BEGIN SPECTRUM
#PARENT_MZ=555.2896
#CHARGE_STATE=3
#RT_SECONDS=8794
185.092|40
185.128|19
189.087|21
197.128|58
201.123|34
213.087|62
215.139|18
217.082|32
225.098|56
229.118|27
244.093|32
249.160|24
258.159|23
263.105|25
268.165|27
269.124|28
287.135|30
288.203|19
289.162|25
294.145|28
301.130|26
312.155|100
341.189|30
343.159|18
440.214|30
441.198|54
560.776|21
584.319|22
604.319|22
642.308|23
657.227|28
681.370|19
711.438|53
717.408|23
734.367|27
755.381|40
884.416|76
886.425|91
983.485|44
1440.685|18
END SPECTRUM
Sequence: PVAIYHVSGEYAMVK, 90%
Monoisotopic mass: 1662.8440 Da
Error: +1.8 ppm
Explained intensity: 23%
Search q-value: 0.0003
Protein: Delta-aminolevulinic acid dehydratase (hemB, Q8KCJ0)
Observed mass: 1662.847 Da
Order not fixed by the main ion series: P1-V2, S8-K15
Peak annotations: 884.416 is y8; 197.128 is b2; 983.485 is y9; 341.189 is b6 2+; 734.367 is y13 2+; 268.165 is b3; 642.308 is y11 2+; 560.776 is y10 2+; 681.370 is b6

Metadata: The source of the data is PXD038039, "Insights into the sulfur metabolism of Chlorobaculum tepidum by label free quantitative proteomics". Species of origin: Chlorobaculum tepidum TLS. Conditions of this sample: material: whole cell lysate; time: 20 hours post incubation. The peptides result from digestion with trypsin. Ions fragmented via HCD.